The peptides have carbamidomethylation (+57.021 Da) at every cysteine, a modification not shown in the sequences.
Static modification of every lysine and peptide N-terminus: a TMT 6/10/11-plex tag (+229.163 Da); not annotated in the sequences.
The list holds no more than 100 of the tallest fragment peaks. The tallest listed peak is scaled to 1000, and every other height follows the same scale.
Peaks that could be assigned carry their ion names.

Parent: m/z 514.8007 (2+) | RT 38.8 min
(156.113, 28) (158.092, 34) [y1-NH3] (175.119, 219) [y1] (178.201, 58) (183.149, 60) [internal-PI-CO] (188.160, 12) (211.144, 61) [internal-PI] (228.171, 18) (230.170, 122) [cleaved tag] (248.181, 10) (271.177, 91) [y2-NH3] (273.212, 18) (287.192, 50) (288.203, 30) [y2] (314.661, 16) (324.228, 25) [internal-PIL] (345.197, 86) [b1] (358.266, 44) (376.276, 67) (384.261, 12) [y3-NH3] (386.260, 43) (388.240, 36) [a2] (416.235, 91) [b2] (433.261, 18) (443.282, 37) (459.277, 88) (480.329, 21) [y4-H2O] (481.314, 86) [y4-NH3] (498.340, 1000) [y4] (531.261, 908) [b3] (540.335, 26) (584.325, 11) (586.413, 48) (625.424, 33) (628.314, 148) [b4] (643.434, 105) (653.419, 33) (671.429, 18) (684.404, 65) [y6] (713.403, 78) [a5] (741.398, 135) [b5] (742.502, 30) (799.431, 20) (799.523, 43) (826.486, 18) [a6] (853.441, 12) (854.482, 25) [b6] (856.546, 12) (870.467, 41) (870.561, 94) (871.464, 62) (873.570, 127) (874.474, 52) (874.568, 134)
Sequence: DADPILR [almost certain]
Modifications: only the fixed ones | Precursor error: +0.3 ppm | Cleavages seen: 6 of 6 | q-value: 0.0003 | Taxon: Mus musculus

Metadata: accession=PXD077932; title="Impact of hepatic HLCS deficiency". The sample comes from Mus musculus. Sample conditions: run type: fraction series; material: liver; genotype: Hlcs floxed; time: 24 h fasted; tmt mix: eGFP-injected control and iCre-injected Hlcs liver knockout; fraction: 8. The proteins underwent trypsin digestion. The measurements used Orbitrap Fusion Lumos as the mass spectrometer and HCD for fragmentation.